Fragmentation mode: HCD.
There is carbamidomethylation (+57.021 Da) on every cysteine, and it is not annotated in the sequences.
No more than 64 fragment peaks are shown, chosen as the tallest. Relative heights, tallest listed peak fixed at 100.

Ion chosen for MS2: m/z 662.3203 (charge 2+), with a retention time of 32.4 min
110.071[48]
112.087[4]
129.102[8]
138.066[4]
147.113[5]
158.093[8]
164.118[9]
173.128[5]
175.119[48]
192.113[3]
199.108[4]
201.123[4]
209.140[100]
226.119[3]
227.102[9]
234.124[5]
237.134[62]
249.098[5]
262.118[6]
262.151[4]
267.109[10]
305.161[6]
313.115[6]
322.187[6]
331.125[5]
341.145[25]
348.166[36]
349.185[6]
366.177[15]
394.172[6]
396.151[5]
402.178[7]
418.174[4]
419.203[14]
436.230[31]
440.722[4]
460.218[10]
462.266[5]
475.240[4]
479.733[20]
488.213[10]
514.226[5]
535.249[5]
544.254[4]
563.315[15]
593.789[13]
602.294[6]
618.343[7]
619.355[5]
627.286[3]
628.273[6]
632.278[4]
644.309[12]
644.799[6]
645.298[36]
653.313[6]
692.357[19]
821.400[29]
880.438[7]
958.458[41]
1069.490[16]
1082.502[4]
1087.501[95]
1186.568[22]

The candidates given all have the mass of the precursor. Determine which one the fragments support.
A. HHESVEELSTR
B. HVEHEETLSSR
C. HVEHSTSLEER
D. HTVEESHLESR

B, that is, HVEHEETLSSR. How many b and y ions match? 3 for A, 16 for B, 10 for C and 4 for D.

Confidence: 99%
Ions assigned: 175.119 y1 | 262.151 y2 | 349.185 y3 | 462.266 y4 | 563.315 y5 | 692.357 y6 | 821.400 y7 | 958.458 y8 | 479.733 y8++ | 1087.501 y9 | 544.254 y9++ | 1186.568 y10 | 593.789 y10++ | 237.134 b2 | 366.177 b3 | 632.278 b5 | 158.093 y1-NH3 | 1069.490 y9-H2O | 535.249 y9-H2O++ | 348.166 b3-H2O | 209.140 a2 | 653.313 precursor-H2O++ | 173.128 int(LS-CO) | 201.123 int(LS) | 249.098 int(EH-H2O) | 267.109 int(EH) | 396.151 int(EHE) | 110.071 imm(H) | 112.087 imm(R-NH3)